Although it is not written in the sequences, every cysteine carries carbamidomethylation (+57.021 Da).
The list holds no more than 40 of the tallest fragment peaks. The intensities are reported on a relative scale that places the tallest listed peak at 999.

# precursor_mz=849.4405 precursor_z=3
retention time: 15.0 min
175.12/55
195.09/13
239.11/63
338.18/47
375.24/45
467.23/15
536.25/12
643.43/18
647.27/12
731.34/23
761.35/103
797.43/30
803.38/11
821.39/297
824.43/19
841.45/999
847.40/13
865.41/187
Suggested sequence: MASFVTEVLAHSGRLEKEDLGTR
Posterior probability: 0.60
Neutral mass: 2545.300 Da
Peak assignments:
| m/z | ion |
|---|---|
| 175.12 | y_1 +R |
| 841.45 | y_15^2 |
| 536.25 | b_5 |
| 865.41 | b_8 +TEV |
| 847.40 | b_8-18 |

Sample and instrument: This sample is of Equus caballus origin. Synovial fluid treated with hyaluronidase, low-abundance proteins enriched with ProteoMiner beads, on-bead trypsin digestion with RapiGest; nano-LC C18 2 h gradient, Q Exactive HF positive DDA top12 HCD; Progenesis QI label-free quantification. Sample conditions: material: synovial fluid; health: osteochondrosis; extract: ProteoMiner low-abundance protein enrichment, on-bead tryptic digest. Digestion enzyme: trypsin.